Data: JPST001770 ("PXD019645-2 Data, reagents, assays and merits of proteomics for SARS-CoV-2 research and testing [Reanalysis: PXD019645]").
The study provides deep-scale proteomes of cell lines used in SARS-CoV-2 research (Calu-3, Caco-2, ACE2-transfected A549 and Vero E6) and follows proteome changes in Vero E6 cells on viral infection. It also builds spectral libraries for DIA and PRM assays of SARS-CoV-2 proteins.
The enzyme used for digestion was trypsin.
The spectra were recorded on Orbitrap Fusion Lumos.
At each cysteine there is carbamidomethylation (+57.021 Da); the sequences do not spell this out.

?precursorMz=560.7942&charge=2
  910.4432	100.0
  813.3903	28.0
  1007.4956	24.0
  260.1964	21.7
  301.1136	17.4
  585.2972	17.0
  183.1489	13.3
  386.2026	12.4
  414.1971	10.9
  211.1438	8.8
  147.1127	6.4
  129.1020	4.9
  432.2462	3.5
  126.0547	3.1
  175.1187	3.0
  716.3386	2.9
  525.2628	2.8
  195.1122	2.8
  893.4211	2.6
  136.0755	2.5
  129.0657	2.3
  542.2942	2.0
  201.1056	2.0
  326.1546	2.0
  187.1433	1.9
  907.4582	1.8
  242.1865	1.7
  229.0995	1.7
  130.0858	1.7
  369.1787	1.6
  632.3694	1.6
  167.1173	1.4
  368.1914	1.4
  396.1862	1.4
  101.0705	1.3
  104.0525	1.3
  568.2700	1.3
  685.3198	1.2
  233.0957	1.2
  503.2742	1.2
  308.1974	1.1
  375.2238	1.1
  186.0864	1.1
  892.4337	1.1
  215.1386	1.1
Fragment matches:
imm. M 104.0525
int PP-28 167.1173
y1 175.1187
a2 183.1489
int PP 195.1122
int PM-28 201.1056
b2 211.1438
int PM 229.0995
b3 308.1974
int PPM 326.1546
y5-17 568.2700
y5 585.2972
y6 716.3386
y7 813.3903
y8-18 892.4337
y8-17 893.4211
y8 910.4432
y9 1007.4956
ID: LPPPMPPSER - almost certain
Modified residues: none; Elemental formula: C50H81N13O14S; Precursor error: -0.7 ppm; Bonds covered: 6 of 9; Precursor neutral mass: 1119.574 Da; Residues whose order the peaks leave open: P6-E9